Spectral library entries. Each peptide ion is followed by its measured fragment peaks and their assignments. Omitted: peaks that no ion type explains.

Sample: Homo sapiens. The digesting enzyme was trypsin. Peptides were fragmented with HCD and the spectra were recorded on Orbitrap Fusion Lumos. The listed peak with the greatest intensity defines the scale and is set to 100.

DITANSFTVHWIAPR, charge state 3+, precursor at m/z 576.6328
(120.081, 55%) immonium F;
(159.091, 12%) immonium W;
(175.119, 21%) y1;
(201.123, 100%) a2;
(229.118, 25%) b2;
(272.171, 17%) y2;
(312.154, 8%) b3-H2O;
(343.209, 16%) y3;
(390.219, 8%) y6++;
(456.292, 13%) y4;
(563.811, 8%) y9++;
(607.325, 9%) y10++;
(642.373, 34%) y5;
(664.349, 14%) y11++;
(699.865, 8%) y12++;
(750.394, 12%) y13++;
(779.432, 38%) y6;
(878.500, 11%) y7;
(979.549, 17%) y8;
(1126.615, 8%) y9
Certainty: 99%